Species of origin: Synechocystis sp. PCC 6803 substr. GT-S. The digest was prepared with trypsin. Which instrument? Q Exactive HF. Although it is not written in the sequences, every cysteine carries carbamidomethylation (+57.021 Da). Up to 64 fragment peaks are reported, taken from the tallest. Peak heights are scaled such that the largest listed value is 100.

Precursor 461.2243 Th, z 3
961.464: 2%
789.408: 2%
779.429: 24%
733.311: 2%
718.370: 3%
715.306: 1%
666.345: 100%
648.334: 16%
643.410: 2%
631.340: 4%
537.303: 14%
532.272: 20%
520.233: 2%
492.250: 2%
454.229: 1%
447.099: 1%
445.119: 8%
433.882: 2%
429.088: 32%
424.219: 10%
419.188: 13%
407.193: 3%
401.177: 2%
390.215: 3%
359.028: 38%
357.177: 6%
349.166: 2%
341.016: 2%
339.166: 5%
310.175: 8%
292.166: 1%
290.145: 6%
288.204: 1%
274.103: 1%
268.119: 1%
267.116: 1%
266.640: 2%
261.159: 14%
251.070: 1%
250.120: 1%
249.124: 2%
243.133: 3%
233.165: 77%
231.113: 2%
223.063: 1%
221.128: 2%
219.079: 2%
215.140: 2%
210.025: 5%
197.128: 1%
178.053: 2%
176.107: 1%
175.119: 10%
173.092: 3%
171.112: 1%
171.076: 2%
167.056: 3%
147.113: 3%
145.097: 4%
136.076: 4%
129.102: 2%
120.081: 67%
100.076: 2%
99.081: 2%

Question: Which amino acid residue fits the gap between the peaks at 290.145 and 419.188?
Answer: The gap equals 129.043 and corresponds to glutamate (E), which has a residue mass of 129.043.

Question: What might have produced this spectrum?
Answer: {"ATFTGDASVLEDR": "almost certain, 99%"}

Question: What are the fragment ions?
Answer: immonium F = 120.081; a2 = 145.097; b2 = 173.092; y1 = 175.119; y4^2 = 266.640; int(TGD) = 274.103; y2 = 290.145; a3 = 292.166; y3-H2O = 401.177; int(TFTG) = 407.193; y3 = 419.188; y4 = 532.272; y5 = 631.340; y6 = 718.370; b8-H2O = 733.311; y7 = 789.408; y9 = 961.464

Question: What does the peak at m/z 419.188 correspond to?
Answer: The ion y3 accounts for m/z 419.188: the last 3 residues (EDR), charge 1+.

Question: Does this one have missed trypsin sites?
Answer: No, none.